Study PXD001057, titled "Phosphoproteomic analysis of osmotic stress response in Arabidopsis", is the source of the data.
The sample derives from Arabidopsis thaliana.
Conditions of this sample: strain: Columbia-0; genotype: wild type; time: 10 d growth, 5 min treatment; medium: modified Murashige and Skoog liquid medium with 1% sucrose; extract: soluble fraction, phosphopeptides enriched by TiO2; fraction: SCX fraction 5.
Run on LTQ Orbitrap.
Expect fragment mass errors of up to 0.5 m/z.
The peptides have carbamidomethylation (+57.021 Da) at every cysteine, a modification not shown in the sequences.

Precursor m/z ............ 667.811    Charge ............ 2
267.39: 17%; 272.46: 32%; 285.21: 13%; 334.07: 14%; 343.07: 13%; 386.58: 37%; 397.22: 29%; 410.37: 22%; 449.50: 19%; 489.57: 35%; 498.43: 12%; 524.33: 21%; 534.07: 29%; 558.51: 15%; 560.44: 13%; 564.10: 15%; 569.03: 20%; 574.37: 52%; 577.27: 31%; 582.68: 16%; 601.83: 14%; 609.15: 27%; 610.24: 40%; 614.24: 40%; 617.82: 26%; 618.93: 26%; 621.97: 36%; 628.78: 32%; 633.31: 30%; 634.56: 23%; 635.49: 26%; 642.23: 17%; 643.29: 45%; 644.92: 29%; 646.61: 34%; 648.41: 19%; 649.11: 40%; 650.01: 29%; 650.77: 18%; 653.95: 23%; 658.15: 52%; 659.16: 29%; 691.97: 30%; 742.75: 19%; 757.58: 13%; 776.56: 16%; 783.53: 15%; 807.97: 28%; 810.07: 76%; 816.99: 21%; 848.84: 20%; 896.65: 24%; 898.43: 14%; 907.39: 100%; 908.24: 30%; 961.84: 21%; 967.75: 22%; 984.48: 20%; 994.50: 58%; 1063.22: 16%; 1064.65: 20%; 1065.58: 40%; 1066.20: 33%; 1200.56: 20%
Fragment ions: y2 272.46; y5 643.29; y6 810.07; y7 907.39; y8 994.50; y9 1065.58; b5-H2O 410.37; y7 13C 908.24
Assignment: AVVASPS[Phospho]QENPR
Confidence in the match: 0.90
Other contenders: AVVAS[Phospho]PSQENPR (0.10)
The fragments leave the site open.
Matched intensity: 23%
Backbone bonds with an ion: 6 of 11
Protein match: Serine/threonine-protein kinase STY8 (STY8, O22558)
Measured neutral mass: 1333.607 Da